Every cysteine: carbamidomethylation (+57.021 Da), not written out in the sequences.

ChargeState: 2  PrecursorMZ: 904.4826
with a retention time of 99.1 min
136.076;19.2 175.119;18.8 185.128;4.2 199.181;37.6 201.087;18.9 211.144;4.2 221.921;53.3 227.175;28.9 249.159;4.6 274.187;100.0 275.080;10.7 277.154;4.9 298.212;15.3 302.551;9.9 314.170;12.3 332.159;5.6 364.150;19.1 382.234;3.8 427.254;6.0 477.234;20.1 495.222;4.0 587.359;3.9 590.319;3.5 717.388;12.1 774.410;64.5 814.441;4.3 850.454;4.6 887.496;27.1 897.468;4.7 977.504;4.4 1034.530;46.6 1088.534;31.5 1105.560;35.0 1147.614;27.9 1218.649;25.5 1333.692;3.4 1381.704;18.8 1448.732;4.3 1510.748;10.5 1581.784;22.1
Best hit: IIAEYIW(diox)IGGTGIDVR
Certainty: 90%
Mods: dioxidation on W7 | Elemental formula: C83H130N20O25 | Matched intensity: 75% | Protein: Glutamine synthetase (KK1_005408, A0A151U0G8) | Location: 79-94 | Species: Cajanus cajan | Precursor neutral mass: 1806.951 Da
Fragment ions:
m/z 136.076: immonium Y
m/z 175.119: y1
m/z 185.128: internal-IA
m/z 199.181: a2
m/z 201.087: internal-AE
m/z 227.175: b2
m/z 249.159: internal-YI-28
m/z 274.187: y2
m/z 277.154: internal-YI
m/z 298.212: b3
m/z 314.170: internal-IAE
m/z 332.159: internal-IW(diox)
m/z 364.150: internal-AEY
m/z 427.254: b4
m/z 477.234: internal-IAEY
m/z 495.222: internal-YIW(diox)
m/z 590.319: b5
m/z 717.388: y7
m/z 774.410: y8
m/z 887.496: y9
m/z 1088.534: y10-17
m/z 1105.560: y10
m/z 1218.649: y11
m/z 1381.704: y12
m/z 1510.748: y13
m/z 1581.784: y14

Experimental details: Organism(s): Cajanus cajan. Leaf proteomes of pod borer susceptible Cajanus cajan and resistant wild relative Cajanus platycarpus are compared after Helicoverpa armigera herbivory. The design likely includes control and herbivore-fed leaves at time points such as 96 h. Sample details: material: leaf. The enzyme used for digestion was trypsin. MS instrument: Q Exactive HF.